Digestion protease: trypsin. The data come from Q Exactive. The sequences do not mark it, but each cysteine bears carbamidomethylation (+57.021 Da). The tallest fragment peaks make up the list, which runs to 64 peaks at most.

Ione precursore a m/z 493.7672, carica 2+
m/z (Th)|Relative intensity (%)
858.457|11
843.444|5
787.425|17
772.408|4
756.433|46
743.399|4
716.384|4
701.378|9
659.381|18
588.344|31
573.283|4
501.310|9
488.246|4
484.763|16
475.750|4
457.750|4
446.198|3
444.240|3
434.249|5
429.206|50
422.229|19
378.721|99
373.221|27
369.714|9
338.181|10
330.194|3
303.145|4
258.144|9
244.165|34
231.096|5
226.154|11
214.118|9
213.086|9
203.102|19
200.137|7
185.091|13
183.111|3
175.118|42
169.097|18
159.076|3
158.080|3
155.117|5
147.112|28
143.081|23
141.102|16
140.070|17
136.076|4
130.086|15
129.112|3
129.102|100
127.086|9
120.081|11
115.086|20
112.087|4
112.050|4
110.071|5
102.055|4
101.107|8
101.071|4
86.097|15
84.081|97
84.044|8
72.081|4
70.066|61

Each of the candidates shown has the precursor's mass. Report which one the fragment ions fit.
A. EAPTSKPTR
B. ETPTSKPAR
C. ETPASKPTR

C; ETPASKPTR.

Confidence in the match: 0.99
Explained peaks: immonium P (70.066), immonium E-H2O (84.044), immonium K-NH3 (84.081), immonium K (101.107), a1 (102.055), immonium R-NH3 (112.087), immonium R (129.112), y1 (175.118), a2 (203.102), b2-H2O (213.086), b2 (231.096), y6++ (330.194), y7-H2O++ (369.714), y3 (373.221), y7++ (378.721), precursor-H2O++ (484.763), y4 (501.310), y5 (588.344), y6 (659.381), y7 (756.433)